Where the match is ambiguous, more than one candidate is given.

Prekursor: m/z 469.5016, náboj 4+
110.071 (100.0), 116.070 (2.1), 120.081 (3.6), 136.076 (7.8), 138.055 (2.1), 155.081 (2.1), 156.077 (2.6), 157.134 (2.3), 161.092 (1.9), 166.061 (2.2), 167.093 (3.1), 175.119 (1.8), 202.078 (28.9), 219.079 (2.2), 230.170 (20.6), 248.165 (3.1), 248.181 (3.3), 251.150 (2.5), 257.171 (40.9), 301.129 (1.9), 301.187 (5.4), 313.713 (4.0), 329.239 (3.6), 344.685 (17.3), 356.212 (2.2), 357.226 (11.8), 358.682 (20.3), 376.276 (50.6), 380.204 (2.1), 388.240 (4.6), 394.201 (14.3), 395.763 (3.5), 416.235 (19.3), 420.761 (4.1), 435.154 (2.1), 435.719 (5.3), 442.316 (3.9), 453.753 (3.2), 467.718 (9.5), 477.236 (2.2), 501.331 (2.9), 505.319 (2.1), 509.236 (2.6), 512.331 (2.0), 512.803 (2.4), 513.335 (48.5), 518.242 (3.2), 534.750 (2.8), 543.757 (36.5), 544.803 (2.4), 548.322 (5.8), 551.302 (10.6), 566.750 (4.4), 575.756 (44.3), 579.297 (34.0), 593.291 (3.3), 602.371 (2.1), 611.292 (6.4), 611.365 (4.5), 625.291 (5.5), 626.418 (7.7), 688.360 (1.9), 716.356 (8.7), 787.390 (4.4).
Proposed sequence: [TMT6plex]-GEYHAM[Oxidation]TDVIHK[TMT6plex]
Estimated confidence: confident, 99%
Also possible: -
Modified residues: a TMT 6/10/11-plex tag on the N-terminus, oxidation on M6 and a TMT 6/10/11-plex tag on K12
Chemical formula: C77[13C]8H133N19[15N]2O24S
Precursor mass error: +0.6 ppm
Intensity explained: 72%
Bonds covered: 10 of 11
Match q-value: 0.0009
Neutral mass: 1873.977 Da
Fragment annotation:
110.071	H immonium
136.076	Y immonium
219.079	int(AM[Oxidation])
230.170	tag ion
251.150	int(IH)
257.171	y2^2+
301.129	int(YH)
313.713	y3^2+
358.682	b4^2+
376.276	y1
388.240	a2
394.201	b5^2+
416.235	b2
420.761	y5^2+
435.154	int(AM[Oxidation]TD)
467.718	b6^2+
509.236	b7-H2O^2+
512.803	y7-CH4SO^2+
513.335	y2
518.242	b7^2+
544.803	y7^2+
551.302	a3
566.750	b8-H2O^2+
575.756	b8^2+
579.297	b3
625.291	b9^2+
626.418	y3
688.360	a4
716.356	b4
787.390	b5

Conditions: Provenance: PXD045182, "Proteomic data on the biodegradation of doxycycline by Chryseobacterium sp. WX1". The biological material was derived from Chryseobacterium sp. P567. Recorded for this sample: strain: WX1; material: cells; time: 24 h; medium: doxycycline degradation medium. Peptides were produced with trypsin as the protease. The instrument in this experiment was Orbitrap Exploris 480; ions were fragmented by HCD.